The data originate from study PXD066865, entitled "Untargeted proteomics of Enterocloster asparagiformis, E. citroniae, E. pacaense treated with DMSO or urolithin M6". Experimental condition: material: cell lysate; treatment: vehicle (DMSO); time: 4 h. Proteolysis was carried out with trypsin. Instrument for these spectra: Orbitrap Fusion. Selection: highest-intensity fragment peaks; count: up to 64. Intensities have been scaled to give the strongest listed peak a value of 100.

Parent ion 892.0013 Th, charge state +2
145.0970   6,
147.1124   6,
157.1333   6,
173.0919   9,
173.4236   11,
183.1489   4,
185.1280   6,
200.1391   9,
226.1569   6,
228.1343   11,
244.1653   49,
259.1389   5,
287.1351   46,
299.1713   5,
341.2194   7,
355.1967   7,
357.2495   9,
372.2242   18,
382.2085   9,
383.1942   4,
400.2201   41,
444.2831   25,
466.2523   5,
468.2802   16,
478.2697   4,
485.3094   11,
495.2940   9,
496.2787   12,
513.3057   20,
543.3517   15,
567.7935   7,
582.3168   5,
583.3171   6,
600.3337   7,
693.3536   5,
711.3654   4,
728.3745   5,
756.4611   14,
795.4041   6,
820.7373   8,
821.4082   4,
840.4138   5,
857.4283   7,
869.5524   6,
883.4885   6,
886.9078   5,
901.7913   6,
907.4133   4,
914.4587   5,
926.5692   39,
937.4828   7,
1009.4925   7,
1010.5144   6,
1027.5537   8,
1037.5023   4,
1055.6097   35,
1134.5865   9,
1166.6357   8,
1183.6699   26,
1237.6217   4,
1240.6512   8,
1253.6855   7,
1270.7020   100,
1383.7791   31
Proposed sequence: TANLLSQEGLNVVSLPK
Posterior probability: 99%
Close rivals: -
PTMs: none; Monoisotopic mass: 1781.9887 Da; Error: -0.4 ppm; Intensity explained: 82%; Species: Enterocloster citroniae; Residues the ladder does not order: T1-A2, N11-V12
Peak labels: 147.1124 y1; 244.1653 y2; 357.2495 y3; 444.2831 y4; 543.3517 y5; 756.4611 y7; 869.5524 y8; 926.5692 y9; 1055.6097 y10; 1183.6699 y11; 1270.7020 y12; 1383.7791 y13; 173.0919 b2; 287.1351 b3; 400.2201 b4; 513.3057 b5; 600.3337 b6; 857.4283 b8; 914.4587 b9; 1027.5537 b10; 1240.6512 b12; 226.1569 y2-H2O; 1166.6357 y11-NH3; 1253.6855 y12-NH3; 382.2085 b4-H2O; 383.1942 b4-NH3; 495.2940 b5-H2O; 496.2787 b5-NH3; 582.3168 b6-H2O; 583.3171 b6-NH3; 711.3654 b7-NH3; 840.4138 b8-NH3; 1010.5144 b10-NH3; 145.0970 a2; 259.1389 a3; 372.2242 a4; 485.3094 a5; 883.4885 precursor-NH3²⁺; 200.1391 internal-NL-CO; 228.1343 internal-NL; 299.1713 internal-ANL; 341.2194 internal-NLL